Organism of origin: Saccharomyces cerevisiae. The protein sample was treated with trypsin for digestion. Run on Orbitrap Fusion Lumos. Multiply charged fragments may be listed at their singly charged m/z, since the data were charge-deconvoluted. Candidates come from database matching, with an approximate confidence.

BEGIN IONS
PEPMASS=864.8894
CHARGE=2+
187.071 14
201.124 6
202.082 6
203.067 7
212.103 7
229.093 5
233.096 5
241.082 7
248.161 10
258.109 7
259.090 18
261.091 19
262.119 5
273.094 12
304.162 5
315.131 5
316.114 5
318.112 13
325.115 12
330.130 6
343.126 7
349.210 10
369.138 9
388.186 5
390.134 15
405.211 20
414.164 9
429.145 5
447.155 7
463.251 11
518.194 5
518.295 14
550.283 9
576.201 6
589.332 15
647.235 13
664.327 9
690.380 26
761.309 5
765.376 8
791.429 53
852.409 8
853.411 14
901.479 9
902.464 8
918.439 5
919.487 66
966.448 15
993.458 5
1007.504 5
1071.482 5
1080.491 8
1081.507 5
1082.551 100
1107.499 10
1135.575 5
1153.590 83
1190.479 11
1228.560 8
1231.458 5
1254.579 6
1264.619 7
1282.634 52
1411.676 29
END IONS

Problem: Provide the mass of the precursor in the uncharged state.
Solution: 1727.764 Da, found by subtracting 1.00728 from the m/z and multiplying the difference by 2.

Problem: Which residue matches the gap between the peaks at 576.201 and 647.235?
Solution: Gap of 71.034 observed, consistent with residue mass 71.037 for alanine (A).

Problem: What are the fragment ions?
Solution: y2 +ER 304.162 | y3 +T 405.211 | y4 +L 518.295 | y5 +A 589.332 | y6 +T 690.380 | y7 +T 791.429 | y8 +Q 919.487 | y9 +Y 1082.551 | y10 +A 1153.590 | y11 +E 1282.634 | y12 +E 1411.676 | b2 +DA 187.071 | b3 +M 318.112 | b4 +E 447.155 | b5 +E 576.201 | b6 +A 647.235 | y3-NH3 388.186 | y8-H2O 901.479 | y8-NH3 902.464 | y10-H2O 1135.575 | y11-H2O 1264.619 | b4-H2O 429.145 | int(ME-CO) 233.096 | int(ME) 261.091 | int(EEA) 330.130 | int(MEE) 390.134

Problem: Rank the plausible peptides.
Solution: DAMEEAYQTTALTER
Confidence: firm

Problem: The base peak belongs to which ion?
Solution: That peak, m/z 1082.551, is y9: the last 9 residues (YQTTALTER), charge 1+.

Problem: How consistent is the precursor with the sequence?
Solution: The m/z should be 864.8909 in theory, so the error is -1.7 ppm.

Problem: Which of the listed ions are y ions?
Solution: y2, y3, y4, y5, y6, y7, y8, y9, y10, y11 and y12.